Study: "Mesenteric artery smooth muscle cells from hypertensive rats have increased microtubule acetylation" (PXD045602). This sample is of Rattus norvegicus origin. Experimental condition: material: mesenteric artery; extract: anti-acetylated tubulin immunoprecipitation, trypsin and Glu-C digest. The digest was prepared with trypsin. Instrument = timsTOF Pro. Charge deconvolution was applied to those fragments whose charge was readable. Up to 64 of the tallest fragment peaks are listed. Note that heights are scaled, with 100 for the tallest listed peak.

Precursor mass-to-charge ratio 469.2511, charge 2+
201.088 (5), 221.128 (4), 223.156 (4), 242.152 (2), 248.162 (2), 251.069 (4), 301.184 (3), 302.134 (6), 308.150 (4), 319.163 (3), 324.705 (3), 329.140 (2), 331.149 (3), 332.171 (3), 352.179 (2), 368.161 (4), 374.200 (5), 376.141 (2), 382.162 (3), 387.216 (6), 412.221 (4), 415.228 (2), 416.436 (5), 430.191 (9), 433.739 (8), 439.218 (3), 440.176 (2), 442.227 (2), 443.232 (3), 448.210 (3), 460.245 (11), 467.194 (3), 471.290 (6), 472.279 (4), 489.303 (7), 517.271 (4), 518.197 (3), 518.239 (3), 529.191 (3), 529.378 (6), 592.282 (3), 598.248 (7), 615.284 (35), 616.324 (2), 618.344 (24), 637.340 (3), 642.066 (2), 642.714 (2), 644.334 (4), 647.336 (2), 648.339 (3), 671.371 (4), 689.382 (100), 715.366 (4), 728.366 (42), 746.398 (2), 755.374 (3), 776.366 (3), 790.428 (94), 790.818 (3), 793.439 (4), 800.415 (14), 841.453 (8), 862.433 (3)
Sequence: FTAEQITK
Assignment confidence: 0.99
Could also be: n/a
Modified residues: none | Molecular formula: C42H68N10O14 | Error: -4.3 ppm | Cleavages seen: 5 of 7
Annotation: 248.162 [y2] | 489.303 [y4] | 618.344 [y5] | 689.382 [y6] | 790.428 [y7] | 471.290 [y4-H2O] | 472.279 [y4-NH3] | 671.371 [y6-H2O] | 221.128 [a2] | 460.245 [prec-H2O(2+)] | 201.088 [int. AE] | 242.152 [int. QI] | 302.134 [int. TAE] | 430.191 [int. TAEQ] | 442.227 [int. AEQI]